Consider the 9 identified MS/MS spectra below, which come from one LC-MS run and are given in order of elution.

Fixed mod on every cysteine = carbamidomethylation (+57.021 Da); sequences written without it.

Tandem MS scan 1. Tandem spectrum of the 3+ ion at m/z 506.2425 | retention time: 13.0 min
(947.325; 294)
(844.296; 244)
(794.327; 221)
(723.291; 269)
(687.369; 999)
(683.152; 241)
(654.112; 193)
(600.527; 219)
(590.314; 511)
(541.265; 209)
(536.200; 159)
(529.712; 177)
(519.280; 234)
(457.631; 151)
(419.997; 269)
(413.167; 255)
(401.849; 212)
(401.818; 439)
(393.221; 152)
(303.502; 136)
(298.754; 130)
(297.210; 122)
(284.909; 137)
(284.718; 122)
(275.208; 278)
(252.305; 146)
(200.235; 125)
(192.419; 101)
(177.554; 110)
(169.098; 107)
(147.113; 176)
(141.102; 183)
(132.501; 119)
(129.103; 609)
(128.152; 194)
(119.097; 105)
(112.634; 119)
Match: EKEEDAGAPAEDKK
Reliability: 90%
Competing matches: none in contention
Molecular formula: C62H101N17O27 | Share of listed intensity explained: 39% | Backbone bonds with an ion: 5 of 13 | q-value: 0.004 | Taxon: Schistosoma mansoni | Measured neutral mass: 1515.706 Da | Order not shown by the fragments: E1-A8, E11-D12
Ions assigned:
- 147.11: y1
- 275.21: y2
- 519.28: y4
- 590.31: y5
- 687.37: y6
- 129.10: y1-18
- 413.17: int. PAED
- 541.27: int. PAEDK

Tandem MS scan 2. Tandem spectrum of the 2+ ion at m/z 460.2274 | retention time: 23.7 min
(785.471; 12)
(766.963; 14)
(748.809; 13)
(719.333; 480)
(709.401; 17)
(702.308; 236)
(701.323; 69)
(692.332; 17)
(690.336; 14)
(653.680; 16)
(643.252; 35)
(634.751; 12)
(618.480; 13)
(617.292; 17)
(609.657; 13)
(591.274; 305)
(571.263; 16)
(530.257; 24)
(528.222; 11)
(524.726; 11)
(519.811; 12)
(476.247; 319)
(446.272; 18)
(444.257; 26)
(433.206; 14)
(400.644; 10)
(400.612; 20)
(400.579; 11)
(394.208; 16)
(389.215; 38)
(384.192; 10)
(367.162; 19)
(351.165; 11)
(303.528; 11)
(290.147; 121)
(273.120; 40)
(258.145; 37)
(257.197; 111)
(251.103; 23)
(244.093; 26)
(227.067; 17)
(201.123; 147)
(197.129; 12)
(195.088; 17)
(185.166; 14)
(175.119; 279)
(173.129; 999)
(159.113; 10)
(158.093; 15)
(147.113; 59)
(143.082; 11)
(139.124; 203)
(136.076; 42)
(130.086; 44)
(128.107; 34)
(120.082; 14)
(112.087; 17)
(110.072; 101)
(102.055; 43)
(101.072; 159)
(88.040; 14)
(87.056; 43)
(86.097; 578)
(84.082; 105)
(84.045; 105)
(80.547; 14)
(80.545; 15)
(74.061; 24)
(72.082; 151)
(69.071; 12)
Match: SIQDSVDR
Reliability: 99%
Competing matches: none in contention
Molecular formula: C36H62N12O16 | Share of listed intensity explained: 74% | Backbone bonds with an ion: 6 of 7 | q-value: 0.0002 | Measured neutral mass: 918.440 Da | Order not shown by the fragments: S1-I2
Ions assigned:
- 175.12: y1
- 290.15: y2
- 389.22: y3
- 476.25: y4
- 591.27: y5
- 719.33: y6
- 201.12: b2
- 158.09: y1-17
- 273.12: y2-17
- 701.32: y6-18
- 702.31: y6-17
- 351.17: y6-18(2+)
- 173.13: a2
- 244.09: int. QD
- 72.08: imm V
- 84.05: imm Q-17
- 86.10: imm L/I
- 88.04: imm D
- 101.07: imm Q
- 112.09: imm R-17

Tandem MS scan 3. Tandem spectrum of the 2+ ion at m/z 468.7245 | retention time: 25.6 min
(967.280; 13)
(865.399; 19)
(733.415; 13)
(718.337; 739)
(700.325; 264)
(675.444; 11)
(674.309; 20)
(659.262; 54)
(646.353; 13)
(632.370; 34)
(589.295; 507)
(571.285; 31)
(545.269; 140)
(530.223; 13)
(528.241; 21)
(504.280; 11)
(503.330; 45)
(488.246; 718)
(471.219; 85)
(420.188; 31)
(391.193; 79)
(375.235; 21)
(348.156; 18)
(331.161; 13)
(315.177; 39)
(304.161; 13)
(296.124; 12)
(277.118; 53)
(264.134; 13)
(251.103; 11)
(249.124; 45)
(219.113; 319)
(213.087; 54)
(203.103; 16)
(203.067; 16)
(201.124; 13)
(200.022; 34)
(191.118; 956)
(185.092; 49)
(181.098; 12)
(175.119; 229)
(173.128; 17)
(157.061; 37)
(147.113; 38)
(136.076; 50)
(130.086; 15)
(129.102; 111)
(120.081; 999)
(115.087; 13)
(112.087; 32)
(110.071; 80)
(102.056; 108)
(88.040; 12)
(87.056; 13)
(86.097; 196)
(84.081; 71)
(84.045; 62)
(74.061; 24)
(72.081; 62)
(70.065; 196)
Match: AFETPSER
Reliability: 99%
Competing matches: none in contention
Molecular formula: C40H61N11O15 | Share of listed intensity explained: 80% | Backbone bonds with an ion: 7 of 7 | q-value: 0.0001 | Taxon: Schistosoma mansoni | Measured neutral mass: 935.434 Da | Order not shown by the fragments: none
Ions assigned:
- 175.12: y1
- 304.16: y2
- 391.19: y3
- 488.25: y4
- 589.30: y5
- 718.34: y6
- 865.40: y7
- 219.11: b2
- 348.16: b3
- 471.22: y4-17
- 571.29: y5-18
- 700.33: y6-18
- 528.24: b5-18
- 191.12: a2
- 185.09: int. PS
- 249.12: int. FE-28
- 277.12: int. FE
- 70.07: imm P
- 74.06: imm T
- 84.05: imm E-18
- 102.06: imm E
- 112.09: imm R-17
- 120.08: imm F
Probable second peptide in the scan: ERDEELESLRK [z=3] - y1 147.11, y4 503.33, b4 530.22, y5 632.37, b5 659.26

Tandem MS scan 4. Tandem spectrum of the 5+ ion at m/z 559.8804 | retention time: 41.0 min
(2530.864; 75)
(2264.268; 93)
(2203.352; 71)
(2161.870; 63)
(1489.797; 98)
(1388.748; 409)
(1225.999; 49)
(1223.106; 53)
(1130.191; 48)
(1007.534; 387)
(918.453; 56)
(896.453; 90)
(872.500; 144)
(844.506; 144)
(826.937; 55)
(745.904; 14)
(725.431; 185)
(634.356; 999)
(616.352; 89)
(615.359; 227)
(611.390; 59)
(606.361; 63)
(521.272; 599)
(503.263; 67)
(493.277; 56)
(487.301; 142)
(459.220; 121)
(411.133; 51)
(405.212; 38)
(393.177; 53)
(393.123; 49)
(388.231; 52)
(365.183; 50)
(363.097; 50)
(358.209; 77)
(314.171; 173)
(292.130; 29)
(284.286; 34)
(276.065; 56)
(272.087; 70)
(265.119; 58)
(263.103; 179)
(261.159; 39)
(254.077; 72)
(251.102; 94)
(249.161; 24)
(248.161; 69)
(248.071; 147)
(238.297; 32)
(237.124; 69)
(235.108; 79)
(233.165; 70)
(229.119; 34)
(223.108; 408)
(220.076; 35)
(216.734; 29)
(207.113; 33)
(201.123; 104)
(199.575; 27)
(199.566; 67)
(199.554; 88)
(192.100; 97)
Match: KTGAYLFDCSYTPQRPGTHQVNVR
Reliability: 90%
Competing matches: none in contention
Molecular formula: C122H187N37O37S | Share of listed intensity explained: 70% | Backbone bonds with an ion: 11 of 23 | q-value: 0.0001 | Measured neutral mass: 2794.366 Da | Order not shown by the fragments: K1-A4, F7-D8, C9-S10, P13-R15, P16-H19, N22-R24
Ions assigned:
- 388.23: y3
- 487.30: y4
- 615.36: y5
- 1007.53: y9
- 1388.75: y12
- 1489.80: y13
- 826.94: y14(2+)
- 358.21: b4
- 521.27: b5
- 634.36: b6
- 896.45: b8
- 503.26: b5-18
- 616.35: b6-18
- 493.28: a5
- 606.36: a6
- 207.11: int. AY-28
- 220.08: int. CS-28
- 223.11: int. SY-28
- 233.17: int. LF-28
- 235.11: int. AY
- 237.12: int. YT-28
- 248.07: int. CS
- 251.10: int. SY
- 261.16: int. LF
- 263.10: int. FD
- 265.12: int. YT
- 276.07: int. DC
- 292.13: int. GAY
- 363.10: int. DCS
- 393.12: int. CSY-18
- 393.18: int. TGAY
- 405.21: int. GAYL
- 411.13: int. CSY

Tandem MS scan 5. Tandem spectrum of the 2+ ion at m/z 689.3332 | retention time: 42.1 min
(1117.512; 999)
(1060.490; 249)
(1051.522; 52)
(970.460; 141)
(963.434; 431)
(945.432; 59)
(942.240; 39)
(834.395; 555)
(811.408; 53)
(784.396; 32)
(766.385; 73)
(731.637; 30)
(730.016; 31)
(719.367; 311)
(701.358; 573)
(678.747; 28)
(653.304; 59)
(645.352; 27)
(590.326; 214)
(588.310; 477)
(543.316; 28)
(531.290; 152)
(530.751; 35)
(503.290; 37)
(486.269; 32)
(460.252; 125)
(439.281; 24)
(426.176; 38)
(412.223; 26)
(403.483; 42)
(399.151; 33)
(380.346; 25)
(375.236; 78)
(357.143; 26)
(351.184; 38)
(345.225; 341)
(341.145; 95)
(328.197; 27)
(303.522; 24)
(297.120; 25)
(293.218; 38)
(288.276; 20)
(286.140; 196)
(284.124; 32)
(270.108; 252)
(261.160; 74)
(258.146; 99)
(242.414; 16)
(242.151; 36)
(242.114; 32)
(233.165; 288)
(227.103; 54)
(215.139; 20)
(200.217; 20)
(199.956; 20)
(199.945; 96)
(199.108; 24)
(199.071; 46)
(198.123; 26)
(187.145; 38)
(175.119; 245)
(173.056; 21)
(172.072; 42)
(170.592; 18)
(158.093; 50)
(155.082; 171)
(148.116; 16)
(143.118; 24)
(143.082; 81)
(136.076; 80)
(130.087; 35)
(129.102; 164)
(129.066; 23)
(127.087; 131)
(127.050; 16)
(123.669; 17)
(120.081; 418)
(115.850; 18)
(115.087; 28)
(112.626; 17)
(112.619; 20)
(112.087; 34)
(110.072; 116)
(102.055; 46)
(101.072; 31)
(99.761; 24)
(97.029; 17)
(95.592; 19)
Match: IFGPEDESQSLR
Reliability: 90%
Competing matches: none in contention
Molecular formula: C59H92N16O22 | Share of listed intensity explained: 58% | Backbone bonds with an ion: 9 of 11 | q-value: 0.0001 | Taxon: Schistosoma mansoni | Measured neutral mass: 1376.652 Da | Order not shown by the fragments: I1-F2, S10-L11
Ions assigned:
- 175.12: y1
- 375.24: y3
- 503.29: y4
- 590.33: y5
- 719.37: y6
- 834.40: y7
- 963.43: y8
- 1060.49: y9
- 530.75: y9(2+)
- 1117.51: y10
- 261.16: b2
- 158.09: y1-17
- 486.27: y4-17
- 701.36: y6-18
- 351.18: y6-18(2+)
- 945.43: y8-18
- 233.17: a2
- 127.09: int. GP-28
- 155.08: int. GP
- 199.11: int. PE-28
- 227.10: int. PE
- 284.12: int. GPE
- 399.15: int. GPED
- 101.07: imm Q
- 102.06: imm E
- 112.09: imm R-17
- 120.08: imm F

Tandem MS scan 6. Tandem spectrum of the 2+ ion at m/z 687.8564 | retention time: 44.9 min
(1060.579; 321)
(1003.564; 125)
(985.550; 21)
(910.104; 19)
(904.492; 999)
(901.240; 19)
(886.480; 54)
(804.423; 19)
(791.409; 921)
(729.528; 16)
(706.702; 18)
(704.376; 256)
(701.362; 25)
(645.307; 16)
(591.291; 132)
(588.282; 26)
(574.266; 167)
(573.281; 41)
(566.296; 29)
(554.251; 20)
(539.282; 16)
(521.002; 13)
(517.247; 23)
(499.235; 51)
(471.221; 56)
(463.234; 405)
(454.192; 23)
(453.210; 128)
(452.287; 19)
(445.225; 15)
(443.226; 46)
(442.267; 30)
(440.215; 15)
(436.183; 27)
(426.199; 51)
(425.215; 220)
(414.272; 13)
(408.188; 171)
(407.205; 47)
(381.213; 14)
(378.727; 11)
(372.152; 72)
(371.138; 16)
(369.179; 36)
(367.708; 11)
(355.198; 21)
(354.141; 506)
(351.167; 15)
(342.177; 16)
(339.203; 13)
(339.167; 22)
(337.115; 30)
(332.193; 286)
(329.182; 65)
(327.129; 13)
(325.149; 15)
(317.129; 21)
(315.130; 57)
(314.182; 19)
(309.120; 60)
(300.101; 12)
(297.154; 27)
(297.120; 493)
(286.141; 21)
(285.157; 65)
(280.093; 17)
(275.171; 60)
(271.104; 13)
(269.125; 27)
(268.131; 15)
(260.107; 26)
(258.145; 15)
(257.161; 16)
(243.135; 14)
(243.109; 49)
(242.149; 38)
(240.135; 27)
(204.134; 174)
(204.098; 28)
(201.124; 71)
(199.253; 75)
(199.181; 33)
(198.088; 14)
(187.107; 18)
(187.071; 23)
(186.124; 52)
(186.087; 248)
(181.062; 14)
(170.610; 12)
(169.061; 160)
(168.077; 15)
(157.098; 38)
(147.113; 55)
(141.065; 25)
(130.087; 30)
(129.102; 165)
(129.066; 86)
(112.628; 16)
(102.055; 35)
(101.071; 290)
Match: EGQGVISLQMGAGK
Reliability: 99%
Competing matches: none in contention
Molecular formula: C57H99N17O20S | Share of listed intensity explained: 81% | Backbone bonds with an ion: 12 of 13 | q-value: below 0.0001 | Measured neutral mass: 1373.698 Da | Order not shown by the fragments: E1-G2
Ions assigned:
- 147.11: y1
- 204.13: y2
- 275.17: y3
- 332.19: y4
- 463.23: y5
- 591.29: y6
- 704.38: y7
- 791.41: y8
- 904.49: y9
- 1003.56: y10
- 1060.58: y11
- 187.07: b2
- 315.13: b3
- 372.15: b4
- 471.22: b5
- 129.10: y1-18
- 130.09: y1-17
- 186.12: y2-18
- 187.11: y2-17
- 257.16: y3-18
- 258.15: y3-17
- 314.18: y4-18
- 574.27: y6-17
- 886.48: y9-18
- 985.55: y10-18
- 169.06: b2-18
- 297.12: b3-18
- 354.14: b4-18
- 453.21: b5-18
- 454.19: b5-17
- 566.30: b6-18
- 102.06: a1
- 443.23: a5
- 129.07: int. GA
- 157.10: int. GV
- 186.09: int. GQ
- 201.12: int. IS
- 242.15: int. LQ
- 243.11: int. GQG
- 260.11: int. QM
- 285.16: int. QGV
- 317.13: int. QMG
- 329.18: int. SLQ
- 342.18: int. GQGV
- 442.27: int. ISLQ
- 101.07: imm Q

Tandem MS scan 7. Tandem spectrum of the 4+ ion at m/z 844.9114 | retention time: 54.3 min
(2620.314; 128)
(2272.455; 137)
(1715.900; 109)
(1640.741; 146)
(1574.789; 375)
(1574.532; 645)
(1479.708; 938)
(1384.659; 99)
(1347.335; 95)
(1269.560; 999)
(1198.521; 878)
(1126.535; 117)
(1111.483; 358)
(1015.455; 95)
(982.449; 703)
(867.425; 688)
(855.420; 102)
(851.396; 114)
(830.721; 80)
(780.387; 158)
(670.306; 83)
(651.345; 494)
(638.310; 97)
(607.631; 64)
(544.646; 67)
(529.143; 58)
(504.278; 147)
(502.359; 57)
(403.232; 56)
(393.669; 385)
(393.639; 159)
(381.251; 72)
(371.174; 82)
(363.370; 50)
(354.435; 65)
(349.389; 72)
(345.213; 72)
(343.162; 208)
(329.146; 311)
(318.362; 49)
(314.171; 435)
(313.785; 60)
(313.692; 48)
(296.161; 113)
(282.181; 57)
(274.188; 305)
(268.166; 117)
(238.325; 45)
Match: EALINDVKPQLESDGKCPLASEDSEFTEVR
Reliability: 90%
Competing matches: none in contention
Molecular formula: C143H230N38O54S | Share of listed intensity explained: 66% | Backbone bonds with an ion: 12 of 29 | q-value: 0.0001 | Taxon: Schistosoma mansoni | Measured neutral mass: 3375.616 Da | Order not shown by the fragments: E1-L3, I4-C17, P18-L19, V29-R30
Ions assigned:
- 274.19: y2
- 403.23: y3
- 504.28: y4
- 651.35: y5
- 780.39: y6
- 867.43: y7
- 982.45: y8
- 1111.48: y9
- 1198.52: y10
- 1269.56: y11
- 1479.71: y13
- 314.17: b3
- 296.16: b3-18
- 638.31: b6-18
- 282.18: int. PLA
- 329.15: int. NDV
- 343.16: int. IND
- 371.17: int. CPL
- 670.31: int. PQLESD

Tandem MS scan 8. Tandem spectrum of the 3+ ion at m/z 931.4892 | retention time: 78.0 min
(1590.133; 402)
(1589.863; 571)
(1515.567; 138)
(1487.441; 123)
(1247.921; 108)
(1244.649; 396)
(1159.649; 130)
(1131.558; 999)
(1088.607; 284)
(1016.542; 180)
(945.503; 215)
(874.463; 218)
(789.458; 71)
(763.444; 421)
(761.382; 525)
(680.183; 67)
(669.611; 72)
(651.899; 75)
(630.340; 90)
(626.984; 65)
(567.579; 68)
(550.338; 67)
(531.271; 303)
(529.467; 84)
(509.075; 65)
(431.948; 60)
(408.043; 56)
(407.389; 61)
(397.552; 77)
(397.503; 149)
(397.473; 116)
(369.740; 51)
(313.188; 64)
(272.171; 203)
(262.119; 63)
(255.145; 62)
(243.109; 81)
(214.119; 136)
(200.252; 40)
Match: NVVVTHIPEVAFNQIDAALMVGAMPR
Reliability: 99%
Competing matches: none in contention
Molecular formula: C124H202N34O35S2 | Share of listed intensity explained: 63% | Backbone bonds with an ion: 14 of 25 | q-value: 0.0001 | Taxon: Schistosoma mansoni | Measured neutral mass: 2791.446 Da | Order not shown by the fragments: N1-V2, V4-I7, P8-V10, F12-Q14, G22-M24, P25-R26
Ions assigned:
- 272.17: y2
- 531.27: y5
- 630.34: y6
- 761.38: y7
- 874.46: y8
- 945.50: y9
- 1016.54: y10
- 1131.56: y11
- 1244.65: y12
- 214.12: b2
- 313.19: b3
- 763.44: b7
- 1088.61: b10
- 1159.65: b11
- 255.15: y2-17
- 243.11: int. NQ
- 262.12: int. FN

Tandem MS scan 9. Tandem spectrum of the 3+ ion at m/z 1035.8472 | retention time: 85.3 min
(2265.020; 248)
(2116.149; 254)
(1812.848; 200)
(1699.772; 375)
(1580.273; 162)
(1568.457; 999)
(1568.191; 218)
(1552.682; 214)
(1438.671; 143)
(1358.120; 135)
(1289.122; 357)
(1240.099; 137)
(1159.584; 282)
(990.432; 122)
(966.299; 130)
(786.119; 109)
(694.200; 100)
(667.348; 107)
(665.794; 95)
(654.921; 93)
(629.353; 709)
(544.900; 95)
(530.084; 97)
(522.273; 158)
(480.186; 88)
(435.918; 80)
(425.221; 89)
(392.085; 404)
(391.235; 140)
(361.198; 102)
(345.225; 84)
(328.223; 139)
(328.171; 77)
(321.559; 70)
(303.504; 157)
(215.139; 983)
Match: TILSDPPPVMIELFDYDQLSSDHFLGR
Reliability: 90%
Competing matches: none in contention
Molecular formula: C141H213N33O44S | Share of listed intensity explained: 44% | Backbone bonds with an ion: 8 of 26 | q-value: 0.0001 | Measured neutral mass: 3104.520 Da | Order not shown by the fragments: T1-I2, S4-P6, P7-E12, F14-D17, Q18-D22, H23-F24, L25-R27
Ions assigned:
- 345.23: y3
- 629.35: y5
- 1159.58: y10
- 1699.77: y14
- 1812.85: y15
- 1240.10: y21(2+)
- 215.14: b2
- 328.22: b3
- 328.17: int. PVM
- 391.24: int. PPPV
- 425.22: int. PPVM
- 522.27: int. PPPVM
- 667.35: int. PPVMIE

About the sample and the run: Sample species: Schistosoma mansoni. Experimental condition: material: esophageal fragment; time: adult, 45 days after mouse infection. Enzyme: trypsin.